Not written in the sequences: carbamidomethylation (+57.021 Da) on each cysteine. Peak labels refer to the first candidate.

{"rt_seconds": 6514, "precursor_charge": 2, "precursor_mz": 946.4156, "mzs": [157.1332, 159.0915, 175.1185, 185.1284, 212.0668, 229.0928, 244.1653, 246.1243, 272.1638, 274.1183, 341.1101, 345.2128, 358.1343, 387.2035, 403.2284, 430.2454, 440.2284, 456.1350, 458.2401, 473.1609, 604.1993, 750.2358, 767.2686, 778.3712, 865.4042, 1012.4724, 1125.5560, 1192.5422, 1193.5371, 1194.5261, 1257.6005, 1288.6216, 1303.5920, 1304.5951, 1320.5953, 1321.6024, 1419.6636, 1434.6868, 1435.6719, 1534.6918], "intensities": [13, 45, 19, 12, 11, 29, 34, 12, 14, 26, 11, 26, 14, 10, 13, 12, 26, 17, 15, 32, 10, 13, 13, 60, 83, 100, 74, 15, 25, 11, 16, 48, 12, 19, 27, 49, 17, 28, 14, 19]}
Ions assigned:
* 175.1185 = y1
* 212.0668 = b2-NH3
* 229.0928 = b2
* 341.1101 = b3-NH3
* 358.1343 = b3
* 403.2284 = y3
* 456.1350 = b4-NH3
* 473.1609 = b4
* 604.1993 = b5
* 750.2358 = b6-NH3
* 767.2686 = b6
* 778.3712 = y6
* 865.4042 = y7
* 1012.4724 = y8
* 1125.5560 = y9
* 1288.6216 = y10
* 1419.6636 = y11
* 1534.6918 = y12
Possible identities: {"NNEDMYLFSPYDVER": "very strong, 99%"}
Mods: none; Mass error: +3.8 ppm; Share of listed intensity explained: 56%; Backbone bonds with an ion: 10 of 14; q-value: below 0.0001; Residues whose order the peaks leave open: P10-D12, V13-E14
Looks chimeric with: ALSWIQDDELM(ox)EVTPK (2+, m/z 945.96): b2 185.1284, y2 244.1653, y3 345.2128, b4 458.2401, y10 1192.5422, y11 1320.5953

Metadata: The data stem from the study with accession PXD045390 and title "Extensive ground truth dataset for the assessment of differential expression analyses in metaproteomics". Enzymatic digestion was performed using trypsin. The peptide ions were fragmented by HCD; the mass spectrometer was Orbitrap Exploris 480.